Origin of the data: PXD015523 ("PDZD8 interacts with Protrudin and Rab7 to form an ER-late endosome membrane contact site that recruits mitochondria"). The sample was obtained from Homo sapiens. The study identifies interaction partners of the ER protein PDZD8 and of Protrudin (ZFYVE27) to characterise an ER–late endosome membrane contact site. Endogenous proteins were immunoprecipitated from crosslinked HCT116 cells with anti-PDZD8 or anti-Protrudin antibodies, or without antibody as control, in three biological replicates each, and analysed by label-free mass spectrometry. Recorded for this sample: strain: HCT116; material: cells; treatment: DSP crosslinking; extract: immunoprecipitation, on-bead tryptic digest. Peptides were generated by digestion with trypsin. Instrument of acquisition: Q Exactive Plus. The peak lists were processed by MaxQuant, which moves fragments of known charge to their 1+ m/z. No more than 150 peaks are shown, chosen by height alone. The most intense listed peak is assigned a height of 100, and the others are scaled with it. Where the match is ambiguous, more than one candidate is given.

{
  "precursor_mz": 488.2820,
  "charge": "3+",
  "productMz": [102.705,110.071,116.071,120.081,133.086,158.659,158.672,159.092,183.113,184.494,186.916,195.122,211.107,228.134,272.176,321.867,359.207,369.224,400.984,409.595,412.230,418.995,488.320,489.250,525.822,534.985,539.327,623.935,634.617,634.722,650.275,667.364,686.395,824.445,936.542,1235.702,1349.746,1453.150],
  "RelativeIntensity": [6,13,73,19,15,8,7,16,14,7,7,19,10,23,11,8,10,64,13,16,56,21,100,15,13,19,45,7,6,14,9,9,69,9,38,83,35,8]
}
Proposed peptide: LNWILHFGLPPR
Probability: 99%
Modified residues: none
Intensity explained: 51%
Backbone bonds with an ion: 7 of 11
Source protein: 2-hydroxyacyl-CoA lyase 1 (HACL1, Q9UJ83)
Position in protein: 283-294
Species: Homo sapiens
Neutral mass: 1461.824 Da
Stretches of unproven order: W3-I4, G8-L9, P10-R12
Assignments: {"110.071": "Imm-H", "120.081": "Imm-F", "159.092": "Imm-W", "211.107": "b2-NH3", "228.134": "b2", "369.224": "y3", "412.230": "y7^2", "539.327": "y5", "686.395": "y6", "936.542": "y8", "1235.702": "y10", "1349.746": "y11"}